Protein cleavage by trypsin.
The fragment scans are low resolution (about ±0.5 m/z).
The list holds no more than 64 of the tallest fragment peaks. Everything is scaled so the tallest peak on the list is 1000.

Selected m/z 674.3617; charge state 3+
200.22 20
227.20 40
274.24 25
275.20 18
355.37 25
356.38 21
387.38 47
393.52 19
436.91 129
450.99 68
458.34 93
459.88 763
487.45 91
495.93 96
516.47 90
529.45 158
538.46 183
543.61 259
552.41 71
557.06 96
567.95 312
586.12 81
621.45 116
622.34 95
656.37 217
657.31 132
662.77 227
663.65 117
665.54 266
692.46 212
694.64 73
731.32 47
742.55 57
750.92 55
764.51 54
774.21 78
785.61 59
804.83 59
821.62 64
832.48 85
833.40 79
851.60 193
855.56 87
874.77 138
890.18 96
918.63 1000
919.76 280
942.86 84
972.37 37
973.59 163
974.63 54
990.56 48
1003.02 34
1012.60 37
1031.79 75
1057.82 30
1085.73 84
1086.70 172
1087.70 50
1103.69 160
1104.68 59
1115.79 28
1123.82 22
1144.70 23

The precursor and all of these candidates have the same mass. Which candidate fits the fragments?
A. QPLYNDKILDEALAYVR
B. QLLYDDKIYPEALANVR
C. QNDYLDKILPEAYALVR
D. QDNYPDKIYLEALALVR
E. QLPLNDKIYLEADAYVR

C, peptide QNDYLDKILPEAYALVR.

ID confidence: 99%
Annotated peaks:
918.63: y8
459.88: y8++
919.76: y8 13C
665.54: b11++
656.37: b11-H2O++
692.46: y6
1103.69: b9
874.77: b15++
621.45: y5
890.18: y15++
495.93: b8++
458.34: y4
516.47: y9++
832.48: y14++
1031.79: y9
694.64: y12++
552.41: b9++
821.62: y7
1104.68: b9 13C
750.92: y13++
990.56: b8
387.38: y3
731.32: b6-H2O
274.24: y2
1144.70: y10